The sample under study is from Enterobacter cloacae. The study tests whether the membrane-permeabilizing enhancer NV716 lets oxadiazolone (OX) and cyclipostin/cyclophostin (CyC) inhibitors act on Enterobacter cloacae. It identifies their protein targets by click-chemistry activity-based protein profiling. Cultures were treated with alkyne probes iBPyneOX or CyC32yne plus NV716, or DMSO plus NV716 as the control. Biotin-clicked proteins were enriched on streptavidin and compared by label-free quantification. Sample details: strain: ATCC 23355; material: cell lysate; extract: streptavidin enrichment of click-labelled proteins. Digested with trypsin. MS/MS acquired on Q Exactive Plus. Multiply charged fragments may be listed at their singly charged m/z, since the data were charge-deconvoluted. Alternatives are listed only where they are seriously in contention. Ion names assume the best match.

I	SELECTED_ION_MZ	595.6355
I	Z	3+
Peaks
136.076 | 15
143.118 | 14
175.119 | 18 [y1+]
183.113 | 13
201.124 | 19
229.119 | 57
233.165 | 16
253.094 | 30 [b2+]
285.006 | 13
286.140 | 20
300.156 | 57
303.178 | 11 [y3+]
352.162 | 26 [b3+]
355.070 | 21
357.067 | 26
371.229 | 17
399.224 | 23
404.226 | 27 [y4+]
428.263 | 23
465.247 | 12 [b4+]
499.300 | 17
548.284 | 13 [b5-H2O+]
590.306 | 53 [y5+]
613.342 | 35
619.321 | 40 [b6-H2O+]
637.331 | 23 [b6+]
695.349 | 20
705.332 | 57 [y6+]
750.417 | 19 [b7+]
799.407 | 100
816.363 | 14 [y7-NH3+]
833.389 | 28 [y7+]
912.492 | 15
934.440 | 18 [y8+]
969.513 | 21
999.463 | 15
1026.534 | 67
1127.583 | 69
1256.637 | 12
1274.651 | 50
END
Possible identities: {"DHVLTALTTQDWTAGR": 0.99}
PTMs: none; Formula: C77H121N23O26; Theoretical neutral mass: 1783.8853 Da; Error: -0.4 ppm; Bond coverage: 12 of 15; Protein: [Ribosomal protein uS5]-alanine N-acetyltransferase (rimJ, A0A7H8UJ13); Protein positions: 179-194; Species: Enterobacter cloacae